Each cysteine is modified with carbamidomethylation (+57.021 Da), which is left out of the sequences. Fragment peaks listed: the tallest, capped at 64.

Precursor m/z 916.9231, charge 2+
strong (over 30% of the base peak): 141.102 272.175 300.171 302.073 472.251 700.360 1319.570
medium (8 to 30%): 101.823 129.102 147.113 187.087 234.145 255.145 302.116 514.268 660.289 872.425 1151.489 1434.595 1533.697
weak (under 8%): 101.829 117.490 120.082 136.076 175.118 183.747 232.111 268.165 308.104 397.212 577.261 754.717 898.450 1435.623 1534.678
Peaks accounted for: 129.102 is y1-H2O, 136.076 is Y immonium, 147.113 is y1, 234.145 is y2, 272.175 is a2, 300.171 is b2, 397.212 is y3, 514.268 is b4, 660.289 is y11++, 1151.489 is y9, 1319.570 is y11, 1434.595 is y12, 1533.697 is y13
Plausible peptides:
* LWVDPASCCYALYSK [firm, 99%]
Elemental formula: C83H121N19O24S2; Error: +2.4 ppm; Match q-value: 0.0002; Protein: Aminopeptidase P1 (APP1, F4JQH3); Order not shown by the fragments: L1-W2, P5-A6, S7-L12

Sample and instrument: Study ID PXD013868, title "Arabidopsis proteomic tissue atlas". The biological material was derived from Arabidopsis thaliana. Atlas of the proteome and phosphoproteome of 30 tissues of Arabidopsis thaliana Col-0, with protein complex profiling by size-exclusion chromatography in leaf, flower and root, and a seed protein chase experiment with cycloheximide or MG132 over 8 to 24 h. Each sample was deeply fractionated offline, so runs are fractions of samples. Sample conditions: strain: Columbia-0; genotype: wild type. Peptides were produced with trypsin as the protease. Instrument and fragmentation method: Q Exactive HF, HCD.